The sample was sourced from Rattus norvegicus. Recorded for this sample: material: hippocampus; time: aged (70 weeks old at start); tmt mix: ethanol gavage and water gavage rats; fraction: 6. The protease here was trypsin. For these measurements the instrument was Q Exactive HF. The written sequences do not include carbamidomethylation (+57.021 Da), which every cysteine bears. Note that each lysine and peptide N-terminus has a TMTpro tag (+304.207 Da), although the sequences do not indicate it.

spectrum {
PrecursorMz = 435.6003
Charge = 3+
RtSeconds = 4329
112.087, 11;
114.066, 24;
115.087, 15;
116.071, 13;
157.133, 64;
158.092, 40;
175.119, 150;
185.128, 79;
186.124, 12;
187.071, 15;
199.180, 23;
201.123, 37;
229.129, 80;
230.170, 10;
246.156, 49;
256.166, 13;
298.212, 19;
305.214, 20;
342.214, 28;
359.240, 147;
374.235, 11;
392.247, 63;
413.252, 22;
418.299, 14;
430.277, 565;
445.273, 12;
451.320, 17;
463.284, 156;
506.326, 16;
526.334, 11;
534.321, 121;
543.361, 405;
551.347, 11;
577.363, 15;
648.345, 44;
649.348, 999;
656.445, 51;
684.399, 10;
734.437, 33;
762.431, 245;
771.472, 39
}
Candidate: SAADIIALAR [99%]
Mods: only the fixed ones | Elemental formula: C51[13C]7H102N14[15N]2O17 | Error: +0.5 ppm | Intensity explained: 93% | Bonds covered: 9 of 9 | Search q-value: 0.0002 | Organism: Rattus norvegicus | Measured neutral mass: 1303.779 Da
Interpreted peaks: imm(R-NH3) at 112.087 | internal IA-CO at 157.133 | y1-NH3 at 158.092 | y1 at 175.119 | internal IA at 185.128 | internal AD at 187.071 | y2-NH3 at 229.129 | y2 at 246.156 | internal ALA at 256.166 | internal IIA at 298.212 | intact tag at 305.214 | y3-NH3 at 342.214 | y3 at 359.240 | b1 at 392.247 | y4-NH3 at 413.252 | y4 at 430.277 | b2-H2O at 445.273 | b2 at 463.284 | a3 at 506.326 | y5-NH3 at 526.334 | b3 at 534.321 | y5 at 543.361 | b4 at 649.348 | y6 at 656.445 | a5 at 734.437 | b5 at 762.431 | y7 at 771.472